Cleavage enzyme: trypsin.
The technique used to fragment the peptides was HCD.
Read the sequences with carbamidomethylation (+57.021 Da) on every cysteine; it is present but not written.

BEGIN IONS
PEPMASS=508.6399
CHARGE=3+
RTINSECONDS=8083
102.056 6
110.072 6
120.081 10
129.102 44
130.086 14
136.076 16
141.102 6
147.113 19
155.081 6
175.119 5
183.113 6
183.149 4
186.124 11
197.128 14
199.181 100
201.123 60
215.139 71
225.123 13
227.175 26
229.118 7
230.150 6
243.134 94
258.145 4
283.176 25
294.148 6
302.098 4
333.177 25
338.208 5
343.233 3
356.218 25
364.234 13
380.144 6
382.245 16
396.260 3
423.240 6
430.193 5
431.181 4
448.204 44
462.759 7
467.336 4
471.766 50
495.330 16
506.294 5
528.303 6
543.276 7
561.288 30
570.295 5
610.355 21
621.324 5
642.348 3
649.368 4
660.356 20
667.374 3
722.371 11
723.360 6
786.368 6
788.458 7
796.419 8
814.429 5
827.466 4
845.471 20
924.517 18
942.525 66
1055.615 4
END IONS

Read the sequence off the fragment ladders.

A neutral mass of 1522.898 Da follows from the precursor at m/z 508.6399 with charge 3+.

Reading the y ions from the C-terminus, with water plus a proton (19.018) as the start:
y1 147.113: +128.095 = K
y(n) 333.177: +186.064 = a gap that could be W, or A + D, or E + G
y(n) 448.204: +115.027 = a mass that would fit D
y(n) 561.288: +113.084 = L/I
y(n) 660.356: +99.068 = V
y(n) 788.458: +128.102 = K
y(n) 845.471: +57.013 = G
y(n) 942.525: +97.054 = P
y(n) 1055.615: +113.090 = L/I
Intact peptide (MH+) less the final y ion: 468.29 = a gap (residues unknown)

The b ions, taken from the N-terminus, build up from a proton (1.007):
b2 227.175: +226.168 = a mass that would fit L/I + L/I
b3 356.218: +129.043 = E

Across the two ladders, b 356.218 to the complement of y 1055.615: 113.08 = L/I

From these steps alone: [226.168]ELLPGKVL[115.027][186.064]K. L stands for leucine or isoleucine, which have the same mass.

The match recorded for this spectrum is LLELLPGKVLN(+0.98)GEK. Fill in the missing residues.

226.168 Da is LL, whose residues add up to 226.168.
115.027 Da is N(+0.98), whose residues add up to 115.027.
186.064 Da is GE, whose residues add up to 186.064.
Whole peptide: calculated 1522.897 Da, measured 1522.898.

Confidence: high, 99%
Annotation: a2 (199.181), int(LE) (243.134), int(LE-CO) (215.139), y9 (942.525), int(LN(+0.98)-CO) (201.123), y9 2+ (471.766), y4 (448.204), y1-H2O (129.102), y5 (561.288), b2 (227.175), int(PGK) (283.176), b3 (356.218), y3 (333.177), int(PGKVLN(+0.98)) (610.355), y8 (845.471), y6 (660.356), y1 (147.113), y9-H2O (924.517), int(PGKVL) (495.330), int(PGKV) (382.245), y1-NH3 (130.086), int(LE-H2O) (225.123), int(GK) (186.124), int(LN(+0.98)) (229.118), y5-H2O (543.276), y9-H2O 2+ (462.759), y7 (788.458), immonium E (102.056), int(PG) (155.081), y10 2+ (528.303), y8 2+ (423.240), y4-H2O (430.193), b3-H2O (338.208), int(N(+0.98)GE) (302.098), y10 (1055.615), y8-H2O (827.466), y4-NH3 (431.181), y2-H2O (258.145), y12 2+ (649.368), y6-H2O (642.348), int(LPGK) (396.260)